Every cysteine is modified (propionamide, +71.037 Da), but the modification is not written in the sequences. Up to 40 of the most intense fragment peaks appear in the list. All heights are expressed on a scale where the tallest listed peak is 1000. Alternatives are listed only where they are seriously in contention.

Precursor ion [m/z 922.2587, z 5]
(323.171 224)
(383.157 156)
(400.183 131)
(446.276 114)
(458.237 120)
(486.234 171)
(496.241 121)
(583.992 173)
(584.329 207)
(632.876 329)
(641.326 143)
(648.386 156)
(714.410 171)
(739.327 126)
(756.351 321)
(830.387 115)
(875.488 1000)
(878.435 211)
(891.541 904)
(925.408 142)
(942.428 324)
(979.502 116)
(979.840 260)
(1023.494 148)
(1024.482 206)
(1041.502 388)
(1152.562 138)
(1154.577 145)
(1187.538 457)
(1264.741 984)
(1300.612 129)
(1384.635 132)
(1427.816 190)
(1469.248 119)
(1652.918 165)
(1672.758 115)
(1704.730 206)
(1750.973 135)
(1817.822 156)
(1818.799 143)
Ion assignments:
mz,ion
323.171,internal-PPQ
383.157,b4-NH3
400.183,b4
446.276,y8++
486.234,internal-PPQY
496.241,b5-NH3
583.992,y15+++
584.329,y15+++ M+1
632.876,y11++
641.326,b6
648.386,internal-PAHITK
714.410,y12++
739.327,b7-NH3
756.351,b7
875.488,y15++
891.541,y8
925.408,b8-NH3
942.428,b8
979.502,y24+++
979.840,y24+++ M+1
1023.494,b9-H2O
1024.482,b9-NH3
1041.502,b9
1154.577,b10
1264.741,y11
1384.635,b12
1427.816,y12
1652.918,y14
What it could be:
1. QDGVLQDWVIDDCIGNWWRPNFEPPQYPYIPAHITKPK | 90%
Modifications: only the fixed ones | Calculated monoisotopic mass: 4606.2532 Da | Organism: Homo sapiens | Precursor neutral mass: 4606.257 Da

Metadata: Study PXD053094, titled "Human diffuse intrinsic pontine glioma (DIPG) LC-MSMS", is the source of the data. Source species: Homo sapiens. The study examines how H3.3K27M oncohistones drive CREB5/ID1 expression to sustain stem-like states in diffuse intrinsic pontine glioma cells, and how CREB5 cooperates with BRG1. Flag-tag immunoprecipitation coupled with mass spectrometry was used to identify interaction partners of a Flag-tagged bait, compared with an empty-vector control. Sample details: material: anti-Flag immunoprecipitate from whole-cell lysate; extract: Flag affinity pull-down, SDS-PAGE gel bands. Digestion enzyme: trypsin. Which instrument and fragmentation? Q Exactive HF and HCD.